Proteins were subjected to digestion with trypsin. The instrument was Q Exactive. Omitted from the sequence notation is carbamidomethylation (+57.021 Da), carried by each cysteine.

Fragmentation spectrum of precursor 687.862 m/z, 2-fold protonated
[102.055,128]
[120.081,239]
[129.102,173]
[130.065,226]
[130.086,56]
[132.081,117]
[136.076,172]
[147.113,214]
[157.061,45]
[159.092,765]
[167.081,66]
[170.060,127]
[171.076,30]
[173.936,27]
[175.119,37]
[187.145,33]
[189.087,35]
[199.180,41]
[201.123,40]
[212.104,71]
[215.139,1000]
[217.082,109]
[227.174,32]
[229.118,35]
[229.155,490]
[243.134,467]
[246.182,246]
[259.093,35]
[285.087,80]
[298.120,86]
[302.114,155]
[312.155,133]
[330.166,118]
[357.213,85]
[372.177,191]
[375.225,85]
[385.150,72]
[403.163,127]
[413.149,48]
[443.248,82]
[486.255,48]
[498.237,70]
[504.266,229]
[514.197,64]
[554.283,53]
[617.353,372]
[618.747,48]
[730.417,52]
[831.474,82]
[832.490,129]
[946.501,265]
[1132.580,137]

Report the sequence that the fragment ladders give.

Precursor m/z = 687.862, charge = 2+, neutral mass = 1373.709 Da.

Starting from water plus a proton (19.018), the y series reads from the C-terminus:
y1 147.113: +128.095 = K
y2 246.182: +99.069 = V
y3 375.225: +129.043 = E
y4 504.266: +129.041 = E
y5 617.353: +113.087 = L/I
y7 831.474: +214.121 = maybe L/I + T; order not shown
y8 946.501: +115.027 = D
y9 1132.580: +186.079 = W
Difference between MH+ and the last y ion: 242.14 = maybe E + L/I, or K + N; order not shown

Sequence with mass gaps: <242.14>WD<214.121>LEEVK. L stands for leucine or isoleucine, which have the same mass.

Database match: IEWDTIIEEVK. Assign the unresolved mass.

IE weighs 242.127, for the gap of 242.14.
TI weighs 214.132, for the gap of 214.121.
Total: 1373.708 Da calculated, 1373.709 Da from the precursor.

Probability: 99%
Annotation: [(147.113, "y1"), (246.182, "y2"), (375.225, "y3"), (504.266, "y4"), (617.353, "y5"), (831.474, "y7"), (946.501, "y8"), (1132.580, "y9"), (243.134, "b2"), (129.102, "y1-H2O"), (130.086, "y1-NH3"), (229.155, "y2-NH3"), (357.213, "y3-H2O"), (486.255, "y4-H2O"), (215.139, "a2"), (189.087, "int. DT-CO"), (199.180, "int. II-CO"), (201.123, "int. EV-CO"), (217.082, "int. DT"), (227.174, "int. II"), (229.118, "int. EV"), (259.093, "int. EE"), (302.114, "int. WD"), (312.155, "int. DTI-H2O"), (330.166, "int. DTI"), (372.177, "int. IEE"), (385.150, "int. WDT-H2O"), (403.163, "int. WDT"), (443.248, "int. DTII"), (102.055, "E immonium"), (159.092, "W immonium")]